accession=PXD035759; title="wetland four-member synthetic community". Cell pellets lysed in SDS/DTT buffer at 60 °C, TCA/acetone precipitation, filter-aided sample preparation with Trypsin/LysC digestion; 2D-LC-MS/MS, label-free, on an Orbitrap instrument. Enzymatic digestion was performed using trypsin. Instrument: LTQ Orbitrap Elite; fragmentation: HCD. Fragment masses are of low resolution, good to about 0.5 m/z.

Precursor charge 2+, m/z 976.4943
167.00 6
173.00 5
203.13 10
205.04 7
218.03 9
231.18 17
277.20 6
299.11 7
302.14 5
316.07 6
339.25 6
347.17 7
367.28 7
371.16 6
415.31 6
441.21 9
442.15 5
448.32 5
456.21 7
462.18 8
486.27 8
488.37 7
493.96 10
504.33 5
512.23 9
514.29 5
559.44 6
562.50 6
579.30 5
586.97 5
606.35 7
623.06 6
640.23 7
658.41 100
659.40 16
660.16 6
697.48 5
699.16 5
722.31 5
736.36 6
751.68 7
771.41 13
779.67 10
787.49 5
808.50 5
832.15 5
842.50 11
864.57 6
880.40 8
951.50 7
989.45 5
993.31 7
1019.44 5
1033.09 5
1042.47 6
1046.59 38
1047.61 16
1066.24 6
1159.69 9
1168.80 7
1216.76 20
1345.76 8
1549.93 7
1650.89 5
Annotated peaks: a2 203.13 | y2 218.03 | b2 231.18 | b3 302.14 | y3 347.17 | y4 462.18 | y9-18^2 486.27 | a6 579.30 | y6 658.41 | y6 isotope 659.40 | b7 736.36 | y7 771.41 | y8 842.50 | y9 989.45 | y10 1046.59 | y10 isotope 1047.61 | y11 1159.69 | y12 1216.76 | y13 1345.76 | y15 1549.93 | y16 1650.89
Leading candidate: MVATGFEGLGFAIPVN[Deamidated]EAK - 98%
Modified residues: deamidation on N16; Molecular formula: C89H138N20O27S; Explained intensity: 55%; Bond coverage: 14 of 18; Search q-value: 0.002; Organism: Ruminiclostridium cellulolyticum; Observed mass: 1950.974 Da; Stretches of unproven order: M1-V2, G5-F6, P14-V15, A18-K19